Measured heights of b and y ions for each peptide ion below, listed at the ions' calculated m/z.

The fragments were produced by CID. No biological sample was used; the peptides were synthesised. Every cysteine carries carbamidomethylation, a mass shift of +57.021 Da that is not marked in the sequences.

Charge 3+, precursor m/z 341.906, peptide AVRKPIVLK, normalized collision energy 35
130.602 1 y2(2+)
147.113 31 y1
171.113 13 b2
228.158 6 b4(2+)
260.197 16 y2
276.684 17 b5(2+)
285.205 100 y5(2+)
327.214 32 b3
333.227 45 b6(2+)
359.265 44 y3
382.761 34 b7(2+)
427.303 44 y7(2+)
439.303 84 b8(2+)
455.309 68 b4
472.349 26 y4
476.837 13 y8(2+)
552.362 1 b5
569.402 21 y5
665.446 9 b6
764.514 3 b7

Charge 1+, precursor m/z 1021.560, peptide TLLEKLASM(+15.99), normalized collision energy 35
328.223 2 b3
437.206 1 y4
457.266 15 b4
565.301 14 y5
585.361 15 b5
694.344 7 y6
698.445 77 b6
769.482 100 b7
807.428 11 y7
856.514 82 b8
920.512 1 y8

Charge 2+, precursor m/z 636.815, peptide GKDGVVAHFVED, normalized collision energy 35
186.124 1 b2
263.087 5 y2
301.151 4 b3
358.172 1 b4
359.164 2 y6(2+)
362.156 2 y3
382.706 2 b8(2+)
456.240 6 b9(2+)
457.241 11 b5
458.232 3 y8(2+)
486.743 1 y9(2+)
505.775 14 b10(2+)
509.224 6 y4
544.256 2 y10(2+)
556.309 29 b6
570.296 100 b11(2+)
608.304 12 y11(2+)
627.346 23 b7
646.283 8 y5
717.320 20 y6
764.405 17 b8
816.389 19 y7
911.473 13 b9
915.457 3 y8
972.479 8 y9
1010.542 35 b10
1087.505 12 y10
1139.584 1 b11

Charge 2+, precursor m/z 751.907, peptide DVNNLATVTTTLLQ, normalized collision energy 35
260.160 5 y2
373.245 2 y3
474.292 2 y4
556.273 18 b5
575.340 14 y5
627.310 25 b6
676.388 100 y6
728.357 12 b7
775.456 13 y7
827.426 61 b8
876.504 47 y8
928.473 11 b9
947.541 22 y9
1029.521 3 b10
1060.625 2 y10
1130.569 3 b11
1243.653 5 b12
1356.737 16 b13

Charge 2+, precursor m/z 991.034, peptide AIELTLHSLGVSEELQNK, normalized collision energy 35
389.214 11 y3
427.255 6 b4
489.785 4 b9(2+)
502.298 21 y4
518.295 4 b10(2+)
528.303 13 b5
602.314 11 y11(2+)
611.346 4 b12(2+)
631.341 17 y5
641.387 21 b6
670.844 8 y12(2+)
675.867 4 b13(2+)
727.386 6 y13(2+)
740.388 8 b14(2+)
760.384 23 y6
777.910 11 y14(2+)
778.446 66 b7
796.930 11 b15(2+)
834.452 40 y15(2+)
847.416 75 y7
860.959 15 b16(2+)
865.478 49 b8
898.973 21 y16(2+)
917.981 21 b17(2+)
946.484 47 y8
955.515 87 y17(2+)
978.562 49 b9
1003.505 38 y9
1035.583 34 b10
1116.589 57 y10
1134.652 62 b11
1203.622 100 y11
1221.684 23 b12
1340.680 70 y12
1350.726 26 b13
1453.765 25 y13
1479.769 28 b14
1554.812 15 y14
1592.853 34 b15
1667.896 4 y15
1720.912 17 b16
1834.954 13 b17

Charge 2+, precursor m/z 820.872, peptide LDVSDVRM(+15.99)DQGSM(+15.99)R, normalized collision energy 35
524.242 44 b9(2+)
530.246 25 b5
556.253 38 y9(2+)
594.266 31 y5
706.816 100 y12(2+)
1047.478 44 b9

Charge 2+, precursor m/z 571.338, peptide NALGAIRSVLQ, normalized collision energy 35
186.087 4 b2
260.160 46 y2
299.171 33 b3
356.193 12 b4
358.227 7 y6(2+)
359.229 5 y3
422.256 7 y8(2+)
427.230 25 b5
441.761 18 b9(2+)
446.261 17 y4
478.798 38 y9(2+)
498.303 39 b10(2+)
514.317 21 y10(2+)
540.314 34 b6
602.362 42 y5
696.415 26 b7
715.446 53 y6
783.447 68 b8
786.483 24 y7
843.505 100 y8
882.516 89 b9
956.589 25 y9
995.600 97 b10
1027.626 1 y10

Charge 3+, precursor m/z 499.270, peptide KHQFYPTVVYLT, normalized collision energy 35
541.288 1 b4
550.798 6 b9(2+)
632.330 14 b10(2+)
688.872 100 b11(2+)
704.352 8 b5

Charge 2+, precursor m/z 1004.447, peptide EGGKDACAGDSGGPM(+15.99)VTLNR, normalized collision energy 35
402.246 7 y3
487.215 7 b5
503.294 25 y4
558.252 5 b6
602.362 7 y5
718.282 7 b7
789.320 9 b8
846.450 18 y7
903.472 11 y8
911.415 18 y18(2+)
939.925 20 y19(2+)
960.493 25 y9
961.368 68 b10
1047.525 100 y10
1048.400 41 b11
1105.422 5 b12
1162.552 16 y11
1219.574 25 y12
1290.611 18 y13
1450.641 11 y14
1505.599 9 b16
1521.678 23 y15
1606.647 5 b17
1636.705 9 y16
1719.731 2 b18
1833.774 2 b19

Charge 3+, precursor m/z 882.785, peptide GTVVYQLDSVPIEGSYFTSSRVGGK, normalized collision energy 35
357.213 4 b4
520.277 5 b5
603.357 2 y6
623.315 2 y12(2+)
648.335 4 b6
687.836 2 y13(2+)
690.389 2 y7
744.378 11 y14(2+)
761.419 10 b7
791.437 5 y8
792.904 49 y15(2+)
842.439 22 y16(2+)
885.955 1 y17(2+)
943.468 86 y18(2+)
963.478 4 b9
1000.010 68 y19(2+)
1062.547 3 b10
1064.039 59 y20(2+)
1101.569 2 y10
1144.066 2 b21(2+)
1145.571 100 y21(2+)
1188.601 1 y11
1193.600 2 b22(2+)
1195.105 21 y22(2+)
1245.622 3 y12
1250.621 2 b24(2+)

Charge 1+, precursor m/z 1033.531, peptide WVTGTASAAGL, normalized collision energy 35
418.230 5 y5
444.224 3 b4
489.267 10 y6
545.272 5 b5
590.314 3 y7
616.309 24 b6
647.336 14 y8
703.341 10 b7
748.384 58 y9
774.378 46 b8
845.415 100 b9
902.437 39 b10

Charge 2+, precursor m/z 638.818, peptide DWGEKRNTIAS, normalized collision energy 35
302.114 7 b2
359.135 2 b3
386.690 2 b6(2+)
395.233 2 y7(2+)
443.712 1 b7(2+)
459.754 2 y8(2+)
488.178 15 b4
494.236 9 b8(2+)
550.778 9 b9(2+)
581.304 100 y10(2+)
586.296 12 b10(2+)
616.273 1 b5
661.363 7 y6
772.374 2 b6
789.458 15 y7
886.417 2 b7
918.500 2 y8
975.522 7 y9
987.464 1 b8
1100.548 1 b9